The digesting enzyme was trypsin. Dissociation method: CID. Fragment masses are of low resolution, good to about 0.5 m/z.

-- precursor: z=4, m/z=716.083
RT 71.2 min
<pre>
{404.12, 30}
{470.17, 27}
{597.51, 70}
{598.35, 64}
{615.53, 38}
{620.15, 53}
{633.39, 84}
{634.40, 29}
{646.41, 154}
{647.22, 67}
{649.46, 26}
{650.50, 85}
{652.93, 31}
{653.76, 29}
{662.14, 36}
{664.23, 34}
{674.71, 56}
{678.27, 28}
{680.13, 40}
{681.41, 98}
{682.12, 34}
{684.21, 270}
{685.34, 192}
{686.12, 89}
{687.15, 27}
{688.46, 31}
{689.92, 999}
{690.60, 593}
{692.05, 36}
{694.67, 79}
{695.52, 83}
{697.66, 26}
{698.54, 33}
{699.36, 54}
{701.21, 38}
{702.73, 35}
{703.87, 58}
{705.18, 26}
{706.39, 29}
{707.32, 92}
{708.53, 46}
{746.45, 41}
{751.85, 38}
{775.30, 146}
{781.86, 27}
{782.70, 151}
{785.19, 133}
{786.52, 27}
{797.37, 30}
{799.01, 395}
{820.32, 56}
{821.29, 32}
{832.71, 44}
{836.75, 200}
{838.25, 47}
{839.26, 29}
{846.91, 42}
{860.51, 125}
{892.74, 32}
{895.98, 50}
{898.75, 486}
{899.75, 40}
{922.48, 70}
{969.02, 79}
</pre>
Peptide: [Carbamidomethyl]-AIHMALDC[Carbamidomethyl]C[Carbamidomethyl]GIAGPLEQFISDTC[Carbamidomethyl]PK
Probability correct: 20%
Other candidates: AIH[Carbamidomethyl]MALDC[Carbamidomethyl]C[Carbamidomethyl]GIAGPLEQFISDTC[Carbamidomethyl]PK, 10%
Peak annotations for the leading candidate:
707.32	y6+
650.50	b11++
820.32	y7+
821.29	y7+ isotope
404.12	y3+